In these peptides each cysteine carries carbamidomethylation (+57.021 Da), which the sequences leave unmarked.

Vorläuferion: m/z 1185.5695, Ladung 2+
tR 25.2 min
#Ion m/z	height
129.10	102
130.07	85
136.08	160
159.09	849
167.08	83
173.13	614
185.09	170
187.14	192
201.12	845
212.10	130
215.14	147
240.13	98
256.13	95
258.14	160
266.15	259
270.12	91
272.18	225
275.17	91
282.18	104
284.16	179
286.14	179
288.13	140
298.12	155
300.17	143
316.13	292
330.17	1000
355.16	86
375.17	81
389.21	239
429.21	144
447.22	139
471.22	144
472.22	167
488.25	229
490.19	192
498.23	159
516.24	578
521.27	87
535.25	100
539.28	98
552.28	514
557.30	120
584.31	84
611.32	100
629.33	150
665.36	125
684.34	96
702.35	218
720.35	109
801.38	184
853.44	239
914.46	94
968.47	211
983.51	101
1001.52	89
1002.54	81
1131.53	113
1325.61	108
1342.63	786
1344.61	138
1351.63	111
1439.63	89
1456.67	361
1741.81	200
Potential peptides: {"SLEWIGN[Deamidated]INPNYDSTIYNQK": "firm"}
Calculated mass: 2369.1176 Da; Precursor error: +2.9 ppm; Precursor neutral mass: 2369.124 Da; Stretches of unproven order: S1-L2, G6-N7, P10-N11, S14-T15, Q19-K20
Fragment matches: y1-H2O (129.10), immonium Y (136.08), immonium W (159.09), a2 (173.13), int(TI-CO) (187.14), b2 (201.12), int(NP) (212.10), int(TI) (215.14), y2-NH3 (258.14), int(WI-CO) (272.18), y2 (275.17), int(IGN[Deamidated]) (286.14), int(EW-CO) (288.13), int(EW-H2O) (298.12), int(WI) (300.17), int(EW) (316.13), b3 (330.17), int(PNY) (375.17), y3 (389.21), int(LEW) (429.21), int(WIGN[Deamidated]) (472.22), a4 (488.25), int(PNYD) (490.19), b4-H2O (498.23), b4 (516.24), y4-NH3 (535.25), y4 (552.28), b5-H2O (611.32), b5 (629.33), y5 (665.36), b7 (801.38), y7 (853.44), b8 (914.46), y8 (968.47), y9 (1131.53), y11-NH3 (1325.61), y11 (1342.63), y12-NH3 (1439.63), y12 (1456.67), y15 (1741.81)

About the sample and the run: The enzyme used for digestion was trypsin. Spectra from Q Exactive HF, fragmentation method HCD.